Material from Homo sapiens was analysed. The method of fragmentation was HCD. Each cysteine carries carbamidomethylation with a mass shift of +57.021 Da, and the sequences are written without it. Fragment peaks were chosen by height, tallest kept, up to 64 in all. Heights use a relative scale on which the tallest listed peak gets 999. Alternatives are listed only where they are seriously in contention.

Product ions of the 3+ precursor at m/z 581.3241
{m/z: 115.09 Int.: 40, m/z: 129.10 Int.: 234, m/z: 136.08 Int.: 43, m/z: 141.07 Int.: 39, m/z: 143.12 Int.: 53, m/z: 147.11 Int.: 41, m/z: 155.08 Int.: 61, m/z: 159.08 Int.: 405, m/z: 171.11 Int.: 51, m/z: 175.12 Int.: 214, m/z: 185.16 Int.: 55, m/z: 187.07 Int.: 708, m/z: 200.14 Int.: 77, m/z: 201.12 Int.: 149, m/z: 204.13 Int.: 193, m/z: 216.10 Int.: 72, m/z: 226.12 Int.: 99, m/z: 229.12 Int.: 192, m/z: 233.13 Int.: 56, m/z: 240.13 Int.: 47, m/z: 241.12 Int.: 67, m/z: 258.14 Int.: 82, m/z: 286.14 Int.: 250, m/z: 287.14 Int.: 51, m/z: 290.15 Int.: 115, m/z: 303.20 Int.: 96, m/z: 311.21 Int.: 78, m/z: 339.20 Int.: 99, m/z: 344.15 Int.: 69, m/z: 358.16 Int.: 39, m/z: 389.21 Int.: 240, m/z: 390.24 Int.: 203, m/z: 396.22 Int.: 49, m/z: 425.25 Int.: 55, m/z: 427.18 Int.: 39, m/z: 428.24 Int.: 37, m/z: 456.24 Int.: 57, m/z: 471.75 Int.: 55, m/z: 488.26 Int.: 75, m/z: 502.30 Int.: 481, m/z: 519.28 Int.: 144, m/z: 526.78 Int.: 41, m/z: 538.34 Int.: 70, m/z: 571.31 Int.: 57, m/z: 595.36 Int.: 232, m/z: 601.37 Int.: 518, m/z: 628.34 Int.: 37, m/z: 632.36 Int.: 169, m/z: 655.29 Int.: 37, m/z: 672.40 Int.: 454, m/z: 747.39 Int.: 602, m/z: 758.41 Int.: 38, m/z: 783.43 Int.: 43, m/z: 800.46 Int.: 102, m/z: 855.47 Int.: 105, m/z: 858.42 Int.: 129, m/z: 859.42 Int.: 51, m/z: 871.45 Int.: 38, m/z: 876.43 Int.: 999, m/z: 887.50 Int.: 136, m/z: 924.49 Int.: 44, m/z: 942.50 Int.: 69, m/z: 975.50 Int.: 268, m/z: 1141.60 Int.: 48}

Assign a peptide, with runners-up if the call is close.
KAPGAIGPYSQAVLVDR, probability 99%

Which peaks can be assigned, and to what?
601.37 (y5), 502.30 (y4), 672.40 (y6), 389.21 (y3), 595.36 (b7), 175.12 (y1), 887.50 (y8), 290.15 (y2), 855.47 (b9), 800.46 (y7), 339.20 (internal-PGAI), 226.12 (internal-APG), 200.14 (b2), 538.34 (b6), 571.31 (b12(2+)), 425.25 (b5), 287.14 (internal-SQA), 396.22 (internal-PGAIG), 1141.60 (b12), 924.49 (b10-H2O), 783.43 (y7-NH3), 136.08 (immonium Y), 526.78 (b11-H2O(2+)), 428.24 (b9(2+))

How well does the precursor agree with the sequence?
Calculated m/z: 581.3247; error: -1.0 ppm.

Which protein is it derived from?
2-iminobutanoate/2-iminopropanoate deaminase (RIDA, P52758), residues 13 to 29.

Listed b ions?
b2, b5, b6, b7, b9 and b12.